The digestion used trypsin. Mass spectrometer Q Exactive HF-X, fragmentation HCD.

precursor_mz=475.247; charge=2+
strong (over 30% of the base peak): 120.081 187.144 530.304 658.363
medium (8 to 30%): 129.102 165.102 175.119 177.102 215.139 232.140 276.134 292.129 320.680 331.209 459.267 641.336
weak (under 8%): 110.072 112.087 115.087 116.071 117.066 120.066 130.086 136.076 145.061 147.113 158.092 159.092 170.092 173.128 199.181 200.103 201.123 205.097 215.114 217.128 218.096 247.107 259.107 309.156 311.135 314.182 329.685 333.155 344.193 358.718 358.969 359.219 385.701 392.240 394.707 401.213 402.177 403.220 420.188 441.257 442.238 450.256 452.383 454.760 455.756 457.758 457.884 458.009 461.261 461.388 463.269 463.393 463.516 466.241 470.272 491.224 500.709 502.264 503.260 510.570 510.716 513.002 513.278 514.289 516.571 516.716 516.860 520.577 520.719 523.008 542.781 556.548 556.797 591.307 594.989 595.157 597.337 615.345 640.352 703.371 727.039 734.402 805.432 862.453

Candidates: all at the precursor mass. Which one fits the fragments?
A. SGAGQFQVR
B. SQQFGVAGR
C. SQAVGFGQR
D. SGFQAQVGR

Chosen: D (SGFQAQVGR). Matched fragment ions of the b and y series: 6 for A, 6 for B, 3 for C and 14 for D.

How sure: secure, 99%
What each peak is:
* 112.087 = R-NH3 immonium
* 117.066 = a2
* 120.081 = F immonium
* 145.061 = b2
* 158.092 = y1-NH3
* 175.119 = y1
* 177.102 = int. GF-CO
* 200.103 = int. QA
* 205.097 = int. GF
* 215.114 = y2-NH3
* 232.140 = y2
* 276.134 = int. FQ
* 292.129 = b3
* 314.182 = y3-NH3
* 329.685 = y6(2+)
* 331.209 = y3
* 333.155 = int. GFQ
* 394.707 = y7-NH3(2+)
* 402.177 = b4-H2O
* 403.220 = y7(2+)
* 420.188 = b4
* 441.257 = y4-H2O
* 442.238 = y4-NH3
* 459.267 = y4
* 466.241 = parent-H2O(2+)
* 491.224 = b5
* 513.278 = y5-NH3
* 530.304 = y5
* 641.336 = y6-NH3
* 658.363 = y6
* 805.432 = y7
* 862.453 = y8